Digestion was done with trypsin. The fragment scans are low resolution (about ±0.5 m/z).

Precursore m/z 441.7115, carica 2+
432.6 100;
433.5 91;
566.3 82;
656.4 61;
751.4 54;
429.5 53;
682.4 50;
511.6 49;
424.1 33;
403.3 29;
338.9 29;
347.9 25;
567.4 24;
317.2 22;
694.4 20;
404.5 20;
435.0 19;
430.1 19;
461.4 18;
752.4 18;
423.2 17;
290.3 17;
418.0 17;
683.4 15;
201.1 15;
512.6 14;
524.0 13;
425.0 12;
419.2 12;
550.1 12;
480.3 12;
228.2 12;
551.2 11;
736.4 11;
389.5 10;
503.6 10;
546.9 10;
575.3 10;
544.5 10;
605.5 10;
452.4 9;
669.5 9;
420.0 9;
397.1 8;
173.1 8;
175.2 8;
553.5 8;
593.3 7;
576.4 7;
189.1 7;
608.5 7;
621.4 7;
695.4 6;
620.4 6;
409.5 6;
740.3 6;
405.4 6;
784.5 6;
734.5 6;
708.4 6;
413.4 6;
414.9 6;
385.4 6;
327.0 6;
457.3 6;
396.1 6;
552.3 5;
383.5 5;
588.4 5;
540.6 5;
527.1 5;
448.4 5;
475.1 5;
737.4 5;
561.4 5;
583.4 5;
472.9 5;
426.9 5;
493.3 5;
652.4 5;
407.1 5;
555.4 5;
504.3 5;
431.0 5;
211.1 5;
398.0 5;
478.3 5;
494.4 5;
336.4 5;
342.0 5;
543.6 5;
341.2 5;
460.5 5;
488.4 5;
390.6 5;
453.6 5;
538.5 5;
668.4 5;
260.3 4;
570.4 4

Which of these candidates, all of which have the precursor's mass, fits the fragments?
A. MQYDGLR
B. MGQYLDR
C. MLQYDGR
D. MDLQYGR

Option B: MGQYLDR.

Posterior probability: 0.98
Explained peaks:
| m/z | ion |
|---|---|
| 432.6 | precursor-H2O 2+ |
| 566.3 | y4 |
| 751.4 | y6 |
| 403.3 | y3 |
| 347.9 | y5 2+ |
| 567.4 | y4 isotope |
| 317.2 | b3 |
| 694.4 | y5 |
| 752.4 | y6 isotope |
| 290.3 | y2 |
| 480.3 | b4 |
| 575.3 | b5-H2O |
| 175.2 | y1 |
| 593.3 | b5 |
| 189.1 | b2 |
| 695.4 | y5 isotope |
| 734.5 | y6-NH3 |
| 708.4 | b6 |